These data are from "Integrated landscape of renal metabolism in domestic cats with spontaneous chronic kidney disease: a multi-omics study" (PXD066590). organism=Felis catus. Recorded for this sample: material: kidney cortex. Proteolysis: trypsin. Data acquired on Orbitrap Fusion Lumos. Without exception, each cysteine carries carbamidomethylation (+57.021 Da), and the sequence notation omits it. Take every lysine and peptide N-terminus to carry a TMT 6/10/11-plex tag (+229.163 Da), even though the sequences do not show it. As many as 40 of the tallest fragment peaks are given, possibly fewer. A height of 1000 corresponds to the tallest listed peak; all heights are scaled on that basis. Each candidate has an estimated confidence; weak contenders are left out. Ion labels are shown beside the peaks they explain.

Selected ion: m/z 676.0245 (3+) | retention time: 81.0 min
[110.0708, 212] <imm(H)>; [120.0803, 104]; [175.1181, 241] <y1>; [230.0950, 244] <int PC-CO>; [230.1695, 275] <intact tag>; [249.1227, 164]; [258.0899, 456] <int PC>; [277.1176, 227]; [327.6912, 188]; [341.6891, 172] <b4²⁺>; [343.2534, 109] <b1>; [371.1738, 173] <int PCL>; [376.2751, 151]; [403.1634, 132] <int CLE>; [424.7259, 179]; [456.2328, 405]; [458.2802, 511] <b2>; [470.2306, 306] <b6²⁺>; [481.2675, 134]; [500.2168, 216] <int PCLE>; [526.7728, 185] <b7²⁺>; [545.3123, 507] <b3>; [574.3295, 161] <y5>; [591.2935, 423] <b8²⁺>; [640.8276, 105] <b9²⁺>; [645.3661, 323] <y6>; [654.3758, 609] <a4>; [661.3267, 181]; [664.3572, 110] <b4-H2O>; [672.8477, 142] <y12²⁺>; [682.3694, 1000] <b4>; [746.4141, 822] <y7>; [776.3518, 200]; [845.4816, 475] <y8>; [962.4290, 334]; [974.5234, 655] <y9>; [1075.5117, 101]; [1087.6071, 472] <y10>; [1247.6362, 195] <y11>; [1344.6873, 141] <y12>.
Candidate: LDSHPCLEVTAASLQR
Estimated confidence: secure, 99%
Mods: only the fixed ones
Chemical formula: C83[13C]4H145N24[15N]O28S
Precursor error: +0.0 ppm
Intensity explained: 80%
Protein: Peptidase M1 leukotriene A4 hydrolase/aminopeptidase C-terminal domain-containing protein (RNPEP, A0ABI7YND1)
Position in protein: 80-95
Species: Felis catus
Neutral mass: 2025.052 Da
Residues whose order the peaks leave open: A12-Q15